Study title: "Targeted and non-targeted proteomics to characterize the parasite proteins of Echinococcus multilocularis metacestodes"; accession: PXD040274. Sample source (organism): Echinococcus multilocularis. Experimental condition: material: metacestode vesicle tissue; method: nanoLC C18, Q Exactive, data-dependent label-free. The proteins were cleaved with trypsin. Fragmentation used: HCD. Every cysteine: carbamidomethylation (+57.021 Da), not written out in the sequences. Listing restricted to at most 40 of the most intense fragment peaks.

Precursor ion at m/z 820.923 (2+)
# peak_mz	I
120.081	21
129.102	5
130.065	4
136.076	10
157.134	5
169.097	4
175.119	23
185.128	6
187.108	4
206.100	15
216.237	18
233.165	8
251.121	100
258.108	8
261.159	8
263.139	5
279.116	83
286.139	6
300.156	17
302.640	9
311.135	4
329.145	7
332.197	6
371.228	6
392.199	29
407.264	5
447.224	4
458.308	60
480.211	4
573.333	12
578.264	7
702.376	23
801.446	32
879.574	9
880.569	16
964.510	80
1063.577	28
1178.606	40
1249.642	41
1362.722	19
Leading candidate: MFLADVYVEDGIIR 99%
Mods: none
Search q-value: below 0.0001
Protein match: dihydropyrimidinase (EmuJ_000953400, A0A068YBB3)
Protein's organism: Echinococcus multilocularis
Observed mass: 1639.831 Da
Fragment ions: 120.081 [immonium F], 136.076 [immonium Y], 157.134 [int. LA-CO], 175.119 [y1], 185.128 [int. LA], 233.165 [int. FL-CO], 251.121 [a2], 261.159 [int. FL], 263.139 [int. VY], 279.116 [b2], 286.139 [int. ADV], 300.156 [int. LAD], 332.197 [int. FLA], 392.199 [b3], 447.224 [int. FLAD], 458.308 [y4], 573.333 [y5], 578.264 [b5], 702.376 [y6], 801.446 [y7], 964.510 [y8], 1063.577 [y9], 1178.606 [y10], 1249.642 [y11], 1362.722 [y12]